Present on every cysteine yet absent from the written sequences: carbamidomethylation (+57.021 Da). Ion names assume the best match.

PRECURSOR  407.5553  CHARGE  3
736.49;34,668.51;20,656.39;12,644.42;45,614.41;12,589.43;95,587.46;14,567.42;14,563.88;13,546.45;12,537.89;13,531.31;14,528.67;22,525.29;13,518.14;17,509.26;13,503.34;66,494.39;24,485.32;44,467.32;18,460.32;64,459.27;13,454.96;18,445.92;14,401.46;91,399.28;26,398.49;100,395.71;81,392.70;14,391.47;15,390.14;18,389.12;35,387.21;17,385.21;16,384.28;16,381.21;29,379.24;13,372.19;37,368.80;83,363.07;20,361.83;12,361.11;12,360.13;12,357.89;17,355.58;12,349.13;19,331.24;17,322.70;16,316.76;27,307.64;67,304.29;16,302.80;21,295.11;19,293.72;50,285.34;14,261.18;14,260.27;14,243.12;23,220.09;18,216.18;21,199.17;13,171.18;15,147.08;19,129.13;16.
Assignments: 589.43 y5; 368.80 y6^2; 503.34 y9^2; 460.32 y4; 485.32 b5; 372.19 b7-H2O^2; 736.49 y6; 381.21 b7^2; 316.76 b6^2; 243.12 b5^2 or y2-NH3; 216.18 b2; 295.11 y5^2; 147.08 y1; 331.24 y3; 129.13 y1-H2O; 384.28 b4; 260.27 y2; 567.42 y10^2; 445.92 b8^2; 537.89 b10^2; 199.17 b2-NH3; 614.41 b6-H2O
First choice: SKAPTFEEALK
Confidence in the match: firm
Molecular formula: C55H89N13O18
Error: -0.6 ppm
Share of listed intensity explained: 40%
From protein: Amidophosphoribosyltransferase (purF, P65831)
Protein positions: 148-158
Species: Staphylococcus aureus
Neutral mass: 1219.644 Da

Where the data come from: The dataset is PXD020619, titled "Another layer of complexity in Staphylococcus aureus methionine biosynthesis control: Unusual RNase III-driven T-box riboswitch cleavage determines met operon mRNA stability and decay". Material from Staphylococcus aureus subsp. aureus str. Newman was analysed. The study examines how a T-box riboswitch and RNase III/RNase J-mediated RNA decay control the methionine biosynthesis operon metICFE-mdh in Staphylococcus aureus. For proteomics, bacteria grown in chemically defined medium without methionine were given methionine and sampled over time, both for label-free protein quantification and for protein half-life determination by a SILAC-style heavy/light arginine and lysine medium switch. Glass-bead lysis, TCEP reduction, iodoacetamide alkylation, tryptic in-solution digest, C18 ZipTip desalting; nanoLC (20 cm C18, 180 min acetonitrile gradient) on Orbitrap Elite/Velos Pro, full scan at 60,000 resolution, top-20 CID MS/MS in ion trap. Proteolysis: trypsin. The fragments were produced by CID. Fragment m/z values are accurate only to about 0.5.